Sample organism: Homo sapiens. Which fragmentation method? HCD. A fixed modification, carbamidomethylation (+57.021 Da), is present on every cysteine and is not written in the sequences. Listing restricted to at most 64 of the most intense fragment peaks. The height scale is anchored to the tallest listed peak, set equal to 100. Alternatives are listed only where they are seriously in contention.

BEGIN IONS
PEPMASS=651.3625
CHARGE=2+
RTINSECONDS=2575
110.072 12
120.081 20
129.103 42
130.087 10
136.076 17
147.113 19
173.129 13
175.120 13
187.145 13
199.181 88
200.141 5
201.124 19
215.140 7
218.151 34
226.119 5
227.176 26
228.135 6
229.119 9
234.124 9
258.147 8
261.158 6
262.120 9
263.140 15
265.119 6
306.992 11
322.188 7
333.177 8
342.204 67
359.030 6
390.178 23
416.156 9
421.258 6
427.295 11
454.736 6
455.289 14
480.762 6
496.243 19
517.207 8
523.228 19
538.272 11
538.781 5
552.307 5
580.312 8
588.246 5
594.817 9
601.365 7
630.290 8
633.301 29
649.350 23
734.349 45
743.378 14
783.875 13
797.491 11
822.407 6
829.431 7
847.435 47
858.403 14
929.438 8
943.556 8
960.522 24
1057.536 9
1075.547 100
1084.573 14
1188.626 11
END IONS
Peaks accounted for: 147.113 -> y1 +K | 218.151 -> y2 +A | 333.177 -> y3 +D | 496.243 -> y4 +Y | 633.301 -> y5 +H | 734.349 -> y6 +T | 847.435 -> y7 +L | 960.522 -> y8 +I | 480.762 -> y8^2 | 1075.547 -> y9 +D | 538.272 -> y9^2 | 1188.626 -> y10 +I | 594.817 -> y10^2 | 227.176 -> b2 +II | 342.204 -> b3 +D | 455.289 -> b4 +I | 1084.573 -> b9 | 129.103 -> y1-H2O | 130.087 -> y1-NH3 | 200.141 -> y2-H2O | 201.124 -> y2-NH3 | 829.431 -> y7-H2O | 1057.536 -> y9-H2O | 199.181 -> a2 | 427.295 -> a4 | 187.145 -> int. LT-CO | 215.140 -> int. LT | 229.119 -> int. ID | 416.156 -> int. HYD | 517.207 -> int. THYD | 110.072 -> imm(H) | 136.076 -> imm(Y)
Best candidate: IIDILTHYDAK
Est. probability: 0.99
Modifications: none
Elemental formula: C60H96N14O18
Precursor error: +5.9 ppm
Intensity explained: 70%
Cleavages seen: 10 of 10
Source protein: Phosphatidylinositol 5-phosphate 4-kinase type-2 alpha (PIP4K2A, P48426)
Taxon: Homo sapiens
Residues the ladder does not order: none